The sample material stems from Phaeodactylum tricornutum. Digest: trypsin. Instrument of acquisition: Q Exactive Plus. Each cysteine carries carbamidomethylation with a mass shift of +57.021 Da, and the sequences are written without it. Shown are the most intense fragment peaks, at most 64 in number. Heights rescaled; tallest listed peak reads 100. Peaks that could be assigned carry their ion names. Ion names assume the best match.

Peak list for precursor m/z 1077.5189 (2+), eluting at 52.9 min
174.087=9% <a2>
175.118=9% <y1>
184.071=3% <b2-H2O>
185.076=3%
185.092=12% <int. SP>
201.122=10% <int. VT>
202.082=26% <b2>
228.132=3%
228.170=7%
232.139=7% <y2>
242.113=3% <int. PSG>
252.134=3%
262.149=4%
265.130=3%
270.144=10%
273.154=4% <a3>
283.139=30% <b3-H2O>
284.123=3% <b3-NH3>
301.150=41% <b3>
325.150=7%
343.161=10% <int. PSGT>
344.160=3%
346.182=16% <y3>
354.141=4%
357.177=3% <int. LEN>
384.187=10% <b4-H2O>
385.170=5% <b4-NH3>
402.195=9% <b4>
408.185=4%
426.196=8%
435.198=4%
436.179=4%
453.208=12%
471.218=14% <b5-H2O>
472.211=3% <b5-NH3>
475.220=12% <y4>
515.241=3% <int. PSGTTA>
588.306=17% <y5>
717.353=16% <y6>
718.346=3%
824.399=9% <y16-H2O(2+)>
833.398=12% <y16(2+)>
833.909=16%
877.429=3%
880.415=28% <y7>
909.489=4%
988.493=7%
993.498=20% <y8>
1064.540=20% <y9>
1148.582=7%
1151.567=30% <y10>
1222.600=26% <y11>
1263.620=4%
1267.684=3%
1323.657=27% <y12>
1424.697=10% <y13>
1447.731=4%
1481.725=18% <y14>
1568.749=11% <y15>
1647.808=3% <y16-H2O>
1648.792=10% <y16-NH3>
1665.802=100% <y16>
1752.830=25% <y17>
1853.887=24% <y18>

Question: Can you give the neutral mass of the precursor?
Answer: 2153.023 Da, found by subtracting 1.00728 from the m/z and multiplying the difference by 2.

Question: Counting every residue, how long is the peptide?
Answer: A total of 21 residues.

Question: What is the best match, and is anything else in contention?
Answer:
- NSVTSPSGTTASALYELENGR	firm

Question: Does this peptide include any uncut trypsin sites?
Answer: No site was missed.